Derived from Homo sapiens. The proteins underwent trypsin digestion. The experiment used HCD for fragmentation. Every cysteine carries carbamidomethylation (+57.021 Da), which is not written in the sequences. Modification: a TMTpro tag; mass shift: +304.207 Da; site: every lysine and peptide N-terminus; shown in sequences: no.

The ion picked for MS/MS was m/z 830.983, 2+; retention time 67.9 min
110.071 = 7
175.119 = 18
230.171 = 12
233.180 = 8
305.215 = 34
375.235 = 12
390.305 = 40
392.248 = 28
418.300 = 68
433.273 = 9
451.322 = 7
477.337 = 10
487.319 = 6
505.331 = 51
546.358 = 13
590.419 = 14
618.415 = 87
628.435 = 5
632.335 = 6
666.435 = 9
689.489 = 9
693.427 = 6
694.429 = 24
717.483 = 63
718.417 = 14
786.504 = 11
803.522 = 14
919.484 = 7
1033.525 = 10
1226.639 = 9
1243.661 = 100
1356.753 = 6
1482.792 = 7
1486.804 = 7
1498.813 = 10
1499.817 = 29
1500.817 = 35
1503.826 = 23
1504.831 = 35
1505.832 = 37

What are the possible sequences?
LPLNSSLGAELSR
Assignment confidence: 99%

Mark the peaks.
175.119 is y1 | 305.215 is whole tag | 375.235 is y3 | 390.305 is a1 | 418.300 is b1 | 628.435 is b3 | 632.335 is y6 | 919.484 is y9 | 1033.525 is y10 | 1226.639 is y12-NH3 | 1243.661 is y12

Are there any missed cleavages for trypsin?
No site was missed.